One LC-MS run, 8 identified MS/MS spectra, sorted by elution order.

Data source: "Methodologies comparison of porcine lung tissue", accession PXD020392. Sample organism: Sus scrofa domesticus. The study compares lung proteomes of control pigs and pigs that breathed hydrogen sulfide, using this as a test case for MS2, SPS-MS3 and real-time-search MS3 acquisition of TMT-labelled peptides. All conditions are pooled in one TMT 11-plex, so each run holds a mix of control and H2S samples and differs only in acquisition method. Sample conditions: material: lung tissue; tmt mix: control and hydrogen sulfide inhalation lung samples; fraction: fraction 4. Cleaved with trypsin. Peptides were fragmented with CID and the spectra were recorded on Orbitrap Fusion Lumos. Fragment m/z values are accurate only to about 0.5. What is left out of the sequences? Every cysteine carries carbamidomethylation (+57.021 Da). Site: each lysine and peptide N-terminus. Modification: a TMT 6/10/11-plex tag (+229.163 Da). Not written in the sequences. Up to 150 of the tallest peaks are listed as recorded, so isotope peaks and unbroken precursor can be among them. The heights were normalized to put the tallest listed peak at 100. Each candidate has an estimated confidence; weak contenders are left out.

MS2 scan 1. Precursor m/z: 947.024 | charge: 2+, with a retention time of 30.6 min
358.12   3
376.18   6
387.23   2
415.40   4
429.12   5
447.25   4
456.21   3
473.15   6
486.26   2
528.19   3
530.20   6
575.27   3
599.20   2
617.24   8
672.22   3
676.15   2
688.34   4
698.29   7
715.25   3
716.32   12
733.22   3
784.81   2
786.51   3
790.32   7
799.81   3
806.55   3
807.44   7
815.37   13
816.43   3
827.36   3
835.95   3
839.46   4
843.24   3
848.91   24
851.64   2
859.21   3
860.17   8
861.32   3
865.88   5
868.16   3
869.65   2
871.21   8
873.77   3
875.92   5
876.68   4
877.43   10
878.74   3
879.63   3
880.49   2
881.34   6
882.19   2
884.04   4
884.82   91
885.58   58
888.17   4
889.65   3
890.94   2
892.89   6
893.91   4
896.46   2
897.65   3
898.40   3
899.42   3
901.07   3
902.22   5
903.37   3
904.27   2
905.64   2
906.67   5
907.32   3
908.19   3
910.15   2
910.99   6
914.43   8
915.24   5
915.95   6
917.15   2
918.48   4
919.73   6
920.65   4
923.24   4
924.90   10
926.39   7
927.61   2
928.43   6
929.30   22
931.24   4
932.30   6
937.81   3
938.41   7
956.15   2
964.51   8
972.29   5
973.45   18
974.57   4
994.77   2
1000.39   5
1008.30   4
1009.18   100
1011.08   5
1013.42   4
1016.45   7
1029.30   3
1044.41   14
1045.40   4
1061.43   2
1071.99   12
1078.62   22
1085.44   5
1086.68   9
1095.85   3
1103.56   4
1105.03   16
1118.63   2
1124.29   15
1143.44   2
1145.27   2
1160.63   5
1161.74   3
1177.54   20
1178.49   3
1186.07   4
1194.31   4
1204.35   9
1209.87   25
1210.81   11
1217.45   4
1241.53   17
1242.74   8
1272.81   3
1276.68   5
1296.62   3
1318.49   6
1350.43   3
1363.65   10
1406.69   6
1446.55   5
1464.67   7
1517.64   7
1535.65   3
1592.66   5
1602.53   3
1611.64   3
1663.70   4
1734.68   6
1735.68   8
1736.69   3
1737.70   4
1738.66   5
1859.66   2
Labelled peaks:
  376.18 y1
  447.25 y2
  575.27 y3
  790.32 y6
  877.43 y7
  964.51 y8
  1078.62 y9
  1177.54 y10
  1276.68 y11
  1363.65 y12
  1464.67 y13
  1535.65 y14
  1592.66 y15
  358.12 b2
  429.12 b3
  530.20 b4
  617.24 b5
  716.32 b6
  815.37 b7
  929.30 b8
  1016.45 b9
  1103.56 b10
  1217.45 b12
  1061.43 y9-NH3
  599.20 b5-H2O
  698.29 b6-H2O
  1085.44 b10-H2O
  688.34 a6
  816.43 b7 isotope
  1178.49 y10 isotope
Match: AGATSVVNSSGGTQAK
Estimated confidence: 99%
Calculated mass: 1892.0369 Da
Explained intensity: 21%
Precursor neutral mass: 1892.033 Da

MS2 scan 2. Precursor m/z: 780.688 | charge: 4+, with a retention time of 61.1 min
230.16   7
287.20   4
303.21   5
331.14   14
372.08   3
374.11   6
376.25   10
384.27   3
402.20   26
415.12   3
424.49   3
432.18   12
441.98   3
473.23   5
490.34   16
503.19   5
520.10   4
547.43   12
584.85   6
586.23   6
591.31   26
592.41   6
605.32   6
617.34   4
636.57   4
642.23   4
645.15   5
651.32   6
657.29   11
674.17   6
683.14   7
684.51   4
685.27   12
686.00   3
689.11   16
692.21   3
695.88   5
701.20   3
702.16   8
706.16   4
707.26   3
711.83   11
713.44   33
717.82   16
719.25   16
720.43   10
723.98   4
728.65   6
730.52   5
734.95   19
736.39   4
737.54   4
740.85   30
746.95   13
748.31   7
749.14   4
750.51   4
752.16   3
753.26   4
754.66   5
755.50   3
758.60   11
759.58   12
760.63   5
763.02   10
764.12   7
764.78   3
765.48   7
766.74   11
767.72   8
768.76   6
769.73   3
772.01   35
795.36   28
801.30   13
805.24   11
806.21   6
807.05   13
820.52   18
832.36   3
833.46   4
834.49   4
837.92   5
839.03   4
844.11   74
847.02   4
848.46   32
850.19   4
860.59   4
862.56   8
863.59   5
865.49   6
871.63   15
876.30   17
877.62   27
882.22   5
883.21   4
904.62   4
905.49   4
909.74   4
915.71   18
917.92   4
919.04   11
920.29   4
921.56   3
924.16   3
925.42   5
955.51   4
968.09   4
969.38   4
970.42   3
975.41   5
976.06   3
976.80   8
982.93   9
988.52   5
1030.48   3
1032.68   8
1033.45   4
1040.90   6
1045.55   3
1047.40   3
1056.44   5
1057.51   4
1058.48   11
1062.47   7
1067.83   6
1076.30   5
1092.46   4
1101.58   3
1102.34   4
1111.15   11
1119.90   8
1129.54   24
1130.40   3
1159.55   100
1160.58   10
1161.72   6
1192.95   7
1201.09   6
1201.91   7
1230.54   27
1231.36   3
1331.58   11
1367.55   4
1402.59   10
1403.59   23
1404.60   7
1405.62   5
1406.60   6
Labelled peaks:
  376.25 y1
  490.34 y2
  591.31 y3
  719.25 y4
  969.38 y6
  1056.44 y7
  740.85 y11++
  605.32 b3
  805.24 b5
  820.52 b10++
  547.43 b10+++
  717.82 b15+++
  746.95 b16+++
  801.30 b17+++
  844.11 b18+++
  877.62 b19+++
  915.71 b20+++
  592.41 y3 isotope
  806.21 b5 isotope
Match: VFESLPHENKPLTLSSYQTNK
Estimated confidence: 99%
Calculated mass: 3118.7271 Da
Explained intensity: 24%
Precursor neutral mass: 3118.723 Da

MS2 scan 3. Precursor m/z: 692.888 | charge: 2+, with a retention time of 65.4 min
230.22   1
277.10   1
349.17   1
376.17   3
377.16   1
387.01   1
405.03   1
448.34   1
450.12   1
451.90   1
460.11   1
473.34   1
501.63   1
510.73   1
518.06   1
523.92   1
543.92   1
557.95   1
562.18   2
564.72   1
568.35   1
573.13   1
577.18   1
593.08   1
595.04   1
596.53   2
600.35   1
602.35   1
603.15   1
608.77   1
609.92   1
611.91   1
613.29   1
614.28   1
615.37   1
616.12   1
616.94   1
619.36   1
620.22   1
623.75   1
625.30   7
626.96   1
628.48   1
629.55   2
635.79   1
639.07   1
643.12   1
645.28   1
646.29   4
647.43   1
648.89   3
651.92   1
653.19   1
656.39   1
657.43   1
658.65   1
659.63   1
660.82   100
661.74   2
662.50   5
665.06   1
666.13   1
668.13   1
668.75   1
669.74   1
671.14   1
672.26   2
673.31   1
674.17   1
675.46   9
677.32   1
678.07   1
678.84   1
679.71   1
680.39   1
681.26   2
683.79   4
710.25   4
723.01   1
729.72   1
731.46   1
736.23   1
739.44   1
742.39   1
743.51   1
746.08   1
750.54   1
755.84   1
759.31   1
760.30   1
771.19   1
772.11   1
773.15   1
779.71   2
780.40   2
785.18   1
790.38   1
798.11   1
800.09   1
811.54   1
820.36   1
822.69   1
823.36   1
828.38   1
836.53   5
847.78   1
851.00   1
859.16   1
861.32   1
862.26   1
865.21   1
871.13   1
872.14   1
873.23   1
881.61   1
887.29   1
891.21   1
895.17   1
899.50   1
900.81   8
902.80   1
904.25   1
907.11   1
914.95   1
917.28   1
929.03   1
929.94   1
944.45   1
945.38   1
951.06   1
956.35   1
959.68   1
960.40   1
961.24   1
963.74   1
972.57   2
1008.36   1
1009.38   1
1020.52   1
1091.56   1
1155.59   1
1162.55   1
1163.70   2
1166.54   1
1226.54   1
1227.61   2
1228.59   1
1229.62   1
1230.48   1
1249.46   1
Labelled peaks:
  376.17 y1
  675.46 y3
  710.25 b4
  683.79 precursor-H2O++
Match: FM[Oxidation]ADLWK
Estimated confidence: 90%
Calculated mass: 1383.7626 Da
Explained intensity: 8%
Precursor neutral mass: 1383.761 Da

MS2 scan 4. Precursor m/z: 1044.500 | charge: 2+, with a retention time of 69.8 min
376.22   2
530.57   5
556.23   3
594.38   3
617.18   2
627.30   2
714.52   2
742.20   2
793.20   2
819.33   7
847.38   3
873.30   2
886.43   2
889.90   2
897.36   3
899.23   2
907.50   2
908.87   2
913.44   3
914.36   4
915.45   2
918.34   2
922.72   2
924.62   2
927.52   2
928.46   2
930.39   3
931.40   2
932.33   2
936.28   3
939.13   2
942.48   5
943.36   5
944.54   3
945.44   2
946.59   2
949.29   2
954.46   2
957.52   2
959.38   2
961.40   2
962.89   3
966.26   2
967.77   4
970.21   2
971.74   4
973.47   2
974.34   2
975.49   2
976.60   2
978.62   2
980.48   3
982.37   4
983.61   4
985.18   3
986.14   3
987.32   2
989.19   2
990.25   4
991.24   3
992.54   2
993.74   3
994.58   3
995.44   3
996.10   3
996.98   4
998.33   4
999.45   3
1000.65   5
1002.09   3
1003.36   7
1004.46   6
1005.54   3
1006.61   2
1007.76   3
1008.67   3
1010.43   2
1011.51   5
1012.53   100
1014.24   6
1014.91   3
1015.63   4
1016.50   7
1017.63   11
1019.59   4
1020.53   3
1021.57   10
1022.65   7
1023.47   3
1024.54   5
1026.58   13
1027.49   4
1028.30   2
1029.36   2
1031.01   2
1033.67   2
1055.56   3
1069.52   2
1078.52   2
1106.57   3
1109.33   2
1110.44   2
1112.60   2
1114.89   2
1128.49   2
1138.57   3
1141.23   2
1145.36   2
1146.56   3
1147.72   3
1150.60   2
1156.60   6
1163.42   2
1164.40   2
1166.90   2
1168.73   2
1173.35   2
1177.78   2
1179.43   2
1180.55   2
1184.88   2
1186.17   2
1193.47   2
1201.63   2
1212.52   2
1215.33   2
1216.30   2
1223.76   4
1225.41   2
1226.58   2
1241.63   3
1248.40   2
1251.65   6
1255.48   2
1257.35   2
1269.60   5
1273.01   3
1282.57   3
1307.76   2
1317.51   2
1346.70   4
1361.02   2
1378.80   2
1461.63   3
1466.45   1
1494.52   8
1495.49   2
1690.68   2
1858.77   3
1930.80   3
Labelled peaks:
  376.22 y1
  594.38 y3
  982.37 y6
  556.23 b2
  742.20 b3
  943.36 b6
  1106.57 b7
  1193.47 b8
  1494.52 b10
  1128.49 y7-NH3
  944.54 b6 isotope
  1495.49 b10 isotope
Match: YYWGGSYSWDM[Oxidation]AK
Estimated confidence: 90%
Calculated mass: 2086.9864 Da
Explained intensity: 7%
Precursor neutral mass: 2086.985 Da

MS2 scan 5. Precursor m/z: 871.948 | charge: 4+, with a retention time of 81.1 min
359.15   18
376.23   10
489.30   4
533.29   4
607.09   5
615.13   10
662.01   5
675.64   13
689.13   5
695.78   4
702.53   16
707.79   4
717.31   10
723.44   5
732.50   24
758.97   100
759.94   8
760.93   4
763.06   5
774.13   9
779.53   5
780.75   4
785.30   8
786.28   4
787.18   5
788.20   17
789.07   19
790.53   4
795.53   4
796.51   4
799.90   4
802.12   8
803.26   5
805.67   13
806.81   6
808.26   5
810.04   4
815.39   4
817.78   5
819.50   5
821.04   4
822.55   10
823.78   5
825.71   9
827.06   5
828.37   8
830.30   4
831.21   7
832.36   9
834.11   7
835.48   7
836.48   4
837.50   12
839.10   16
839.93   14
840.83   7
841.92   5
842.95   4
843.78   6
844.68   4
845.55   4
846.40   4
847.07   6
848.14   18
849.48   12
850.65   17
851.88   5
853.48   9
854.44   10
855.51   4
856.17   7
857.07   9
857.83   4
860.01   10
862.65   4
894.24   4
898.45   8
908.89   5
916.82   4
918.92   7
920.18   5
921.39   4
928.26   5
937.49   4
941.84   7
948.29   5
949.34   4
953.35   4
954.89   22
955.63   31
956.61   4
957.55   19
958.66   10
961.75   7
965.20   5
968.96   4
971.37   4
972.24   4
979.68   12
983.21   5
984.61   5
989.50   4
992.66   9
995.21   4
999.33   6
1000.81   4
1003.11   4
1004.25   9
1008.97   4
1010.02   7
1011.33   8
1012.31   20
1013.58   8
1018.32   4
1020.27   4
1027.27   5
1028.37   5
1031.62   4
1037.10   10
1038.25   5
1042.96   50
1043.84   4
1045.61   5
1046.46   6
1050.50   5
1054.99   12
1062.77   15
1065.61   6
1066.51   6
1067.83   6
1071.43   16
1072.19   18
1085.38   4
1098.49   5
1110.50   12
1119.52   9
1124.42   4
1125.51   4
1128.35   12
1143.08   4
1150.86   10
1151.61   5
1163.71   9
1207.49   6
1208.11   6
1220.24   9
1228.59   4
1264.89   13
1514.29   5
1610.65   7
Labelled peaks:
  359.15 y3
  957.55 y8
  1071.43 y9
  489.30 b2
  853.48 b5
  1065.61 b7
  702.53 b10++
  758.97 b11++
  992.66 b15++
  1042.96 b16++
  1150.86 b18++
  1264.89 b20++
  958.66 y8 isotope
Match: MQHLNPDPQLIPEQITTDINPECLVSPR
Estimated confidence: 99%
Calculated mass: 3483.7693 Da
Explained intensity: 22%
Precursor neutral mass: 3483.763 Da

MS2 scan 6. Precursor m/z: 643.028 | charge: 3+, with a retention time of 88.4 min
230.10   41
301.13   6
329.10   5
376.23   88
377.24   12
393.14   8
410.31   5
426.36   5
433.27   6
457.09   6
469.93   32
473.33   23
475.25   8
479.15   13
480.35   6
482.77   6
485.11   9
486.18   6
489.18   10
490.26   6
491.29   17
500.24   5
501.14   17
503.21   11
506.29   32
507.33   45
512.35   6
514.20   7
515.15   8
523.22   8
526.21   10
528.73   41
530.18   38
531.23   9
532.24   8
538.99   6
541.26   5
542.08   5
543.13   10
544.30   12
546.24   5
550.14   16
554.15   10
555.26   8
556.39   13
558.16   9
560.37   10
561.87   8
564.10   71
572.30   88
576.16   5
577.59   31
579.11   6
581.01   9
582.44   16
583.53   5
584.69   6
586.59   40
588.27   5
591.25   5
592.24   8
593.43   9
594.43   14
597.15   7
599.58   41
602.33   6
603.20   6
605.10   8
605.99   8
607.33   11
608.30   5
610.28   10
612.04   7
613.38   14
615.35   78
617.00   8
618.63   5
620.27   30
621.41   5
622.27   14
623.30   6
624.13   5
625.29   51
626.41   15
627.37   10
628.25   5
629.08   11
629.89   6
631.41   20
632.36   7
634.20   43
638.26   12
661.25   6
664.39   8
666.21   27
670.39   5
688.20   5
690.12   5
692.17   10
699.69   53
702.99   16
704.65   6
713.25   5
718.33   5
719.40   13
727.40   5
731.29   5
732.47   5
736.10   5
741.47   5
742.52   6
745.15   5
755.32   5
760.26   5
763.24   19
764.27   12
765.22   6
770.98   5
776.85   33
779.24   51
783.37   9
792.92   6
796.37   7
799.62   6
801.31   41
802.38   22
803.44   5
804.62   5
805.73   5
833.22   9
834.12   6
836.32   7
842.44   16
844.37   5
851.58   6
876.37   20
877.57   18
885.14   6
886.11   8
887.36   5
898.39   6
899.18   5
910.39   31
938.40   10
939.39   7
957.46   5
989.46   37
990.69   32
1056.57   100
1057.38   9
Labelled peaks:
  376.23 y1
  491.29 y2
  638.26 y3
  801.31 y4
  938.40 y5
  469.93 y5++
  526.21 y6++
  506.29 b2
  634.20 b3
  763.24 b4
  876.37 b5
  989.46 b6
  564.10 b7++
  776.85 b10++
  620.27 y3-H2O
  783.37 y4-H2O
  377.24 y1 isotope
  621.41 y3-H2O isotope
  764.27 b4 isotope
  802.38 y4 isotope
  939.39 y5 isotope
Match: LYQEIIHYFDK
Estimated confidence: 99%
Calculated mass: 1926.0657 Da
Explained intensity: 25%
Precursor neutral mass: 1926.062 Da

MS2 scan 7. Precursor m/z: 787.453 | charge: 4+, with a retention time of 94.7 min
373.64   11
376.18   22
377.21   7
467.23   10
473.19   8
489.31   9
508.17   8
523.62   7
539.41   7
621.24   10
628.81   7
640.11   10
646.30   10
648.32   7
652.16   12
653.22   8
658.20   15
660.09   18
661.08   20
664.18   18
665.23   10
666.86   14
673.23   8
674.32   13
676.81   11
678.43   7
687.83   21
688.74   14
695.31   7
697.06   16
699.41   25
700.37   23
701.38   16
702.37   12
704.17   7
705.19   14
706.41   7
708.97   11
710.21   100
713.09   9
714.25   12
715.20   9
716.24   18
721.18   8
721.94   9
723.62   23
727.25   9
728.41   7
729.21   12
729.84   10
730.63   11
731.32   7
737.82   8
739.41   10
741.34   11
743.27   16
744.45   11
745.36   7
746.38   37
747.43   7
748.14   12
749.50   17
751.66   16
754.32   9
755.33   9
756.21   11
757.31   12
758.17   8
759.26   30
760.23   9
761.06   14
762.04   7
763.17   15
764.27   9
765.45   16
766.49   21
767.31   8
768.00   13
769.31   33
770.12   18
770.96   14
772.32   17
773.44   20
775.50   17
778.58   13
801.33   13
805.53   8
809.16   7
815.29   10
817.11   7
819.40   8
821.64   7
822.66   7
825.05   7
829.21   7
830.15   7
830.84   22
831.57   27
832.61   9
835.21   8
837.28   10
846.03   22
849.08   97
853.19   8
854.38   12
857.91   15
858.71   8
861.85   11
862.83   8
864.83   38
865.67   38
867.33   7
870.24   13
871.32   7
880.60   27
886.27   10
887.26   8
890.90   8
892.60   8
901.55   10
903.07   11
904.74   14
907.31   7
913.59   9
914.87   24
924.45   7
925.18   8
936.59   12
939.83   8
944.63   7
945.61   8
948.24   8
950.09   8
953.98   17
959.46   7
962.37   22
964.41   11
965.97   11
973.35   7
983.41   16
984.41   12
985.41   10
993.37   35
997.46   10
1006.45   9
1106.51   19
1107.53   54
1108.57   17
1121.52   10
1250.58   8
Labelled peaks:
  376.18 y1
  746.38 y5
  1006.45 y7
  864.83 y14++
  539.41 b3
  723.62 b5
  710.21 b11++
  965.97 b16++
  377.21 y1 isotope
  747.43 y5 isotope
Match: IVPIAIQLNQVPGDENPIFLPSDAK
Estimated confidence: 90%
Calculated mass: 3145.7793 Da
Explained intensity: 12%
Precursor neutral mass: 3145.783 Da

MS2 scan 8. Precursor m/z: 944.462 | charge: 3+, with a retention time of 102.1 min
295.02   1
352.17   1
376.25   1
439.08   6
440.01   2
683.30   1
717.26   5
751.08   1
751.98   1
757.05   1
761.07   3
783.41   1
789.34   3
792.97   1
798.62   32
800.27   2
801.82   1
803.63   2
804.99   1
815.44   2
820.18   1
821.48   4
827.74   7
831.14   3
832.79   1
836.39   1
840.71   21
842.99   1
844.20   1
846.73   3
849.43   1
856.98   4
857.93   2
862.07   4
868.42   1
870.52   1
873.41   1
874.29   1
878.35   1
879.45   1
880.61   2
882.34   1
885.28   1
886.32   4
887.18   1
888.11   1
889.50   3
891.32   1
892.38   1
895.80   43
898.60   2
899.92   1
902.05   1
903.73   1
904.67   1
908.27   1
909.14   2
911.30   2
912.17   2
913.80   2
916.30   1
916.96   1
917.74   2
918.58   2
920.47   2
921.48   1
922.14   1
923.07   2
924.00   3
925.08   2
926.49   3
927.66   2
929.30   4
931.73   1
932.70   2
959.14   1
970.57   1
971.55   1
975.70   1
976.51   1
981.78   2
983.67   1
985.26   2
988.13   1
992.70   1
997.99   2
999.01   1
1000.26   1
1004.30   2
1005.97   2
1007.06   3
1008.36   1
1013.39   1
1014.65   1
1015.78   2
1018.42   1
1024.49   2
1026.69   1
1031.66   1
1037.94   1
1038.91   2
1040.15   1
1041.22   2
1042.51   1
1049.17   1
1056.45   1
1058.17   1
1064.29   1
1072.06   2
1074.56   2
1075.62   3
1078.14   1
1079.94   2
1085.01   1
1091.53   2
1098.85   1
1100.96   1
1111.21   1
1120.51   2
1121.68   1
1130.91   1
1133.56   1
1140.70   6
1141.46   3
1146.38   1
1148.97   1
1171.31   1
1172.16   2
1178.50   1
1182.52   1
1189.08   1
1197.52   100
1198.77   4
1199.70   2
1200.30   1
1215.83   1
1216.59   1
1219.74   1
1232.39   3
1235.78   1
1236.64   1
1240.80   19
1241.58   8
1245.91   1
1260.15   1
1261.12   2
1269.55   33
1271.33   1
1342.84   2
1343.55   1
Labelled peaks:
  439.08 y4
  761.07 y13++
  1024.49 b8
  856.98 b14++
  1140.70 b19++
  1197.52 b20++
  1240.80 b21++
  1269.55 b22++
  440.01 y4 isotope
Match: GVEIEGPLSAETNWDIAHMISGFE
Estimated confidence: 99%
Calculated mass: 2830.3687 Da
Explained intensity: 35%
Precursor neutral mass: 2830.364 Da